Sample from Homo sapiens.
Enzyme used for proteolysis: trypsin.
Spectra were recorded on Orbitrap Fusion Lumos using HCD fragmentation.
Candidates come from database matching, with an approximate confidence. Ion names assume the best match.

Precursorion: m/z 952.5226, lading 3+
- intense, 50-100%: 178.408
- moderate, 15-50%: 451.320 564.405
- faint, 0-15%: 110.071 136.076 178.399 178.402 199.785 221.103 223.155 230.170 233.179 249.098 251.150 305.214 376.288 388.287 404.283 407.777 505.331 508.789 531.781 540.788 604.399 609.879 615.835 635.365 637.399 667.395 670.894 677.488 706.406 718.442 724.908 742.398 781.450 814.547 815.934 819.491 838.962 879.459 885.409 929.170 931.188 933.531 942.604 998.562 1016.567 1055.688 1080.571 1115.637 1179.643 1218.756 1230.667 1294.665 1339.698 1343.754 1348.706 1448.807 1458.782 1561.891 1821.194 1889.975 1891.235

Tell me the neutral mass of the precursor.
2854.546 Da = 3 × (m/z − 1.00728).

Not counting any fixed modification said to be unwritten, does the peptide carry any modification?
Yes, namely a TMTpro tag on the N-terminus, oxidation on M7, deamidation on N11 and a TMTpro tag on K19.

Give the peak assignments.
Imm-H (110.071), Imm-Y (136.076), internal HI-CO (223.155), internal HI (251.150), tag ion (305.214), a1 (376.288), b1 (404.283), y4++ (407.777), y1 (451.320), b2 (505.331), y2 (564.405), b3 (604.399), y7++ (609.879), y8++ (667.395), y3 (677.488), b4 (718.442), y9++ (724.908), y10++ (781.450), y4 (814.547), b5 (819.491), y11++ (838.962), precursor-CH4SO+++ (931.188), b6 (933.531), y5 (942.604), b7-CH4SO (1016.567), y6 (1055.688), b7 (1080.571), b8-CH4SO (1115.637), b8 (1179.643), y7 (1218.756), b9-CH4SO (1230.667), b9 (1294.665), b10-CH4SO (1343.754), y9 (1448.807), b11-CH4SO (1458.782), y10 (1561.891)

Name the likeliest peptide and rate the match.
1. (tmtpro)-VTVNTNM(ox)VDLN(deam)DYLQHILK(tmtpro) (prob. 0.99)

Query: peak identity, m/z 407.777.
At m/z 407.777 the ion is y4++, which denotes the last 4 residues (HILK), charge 2+.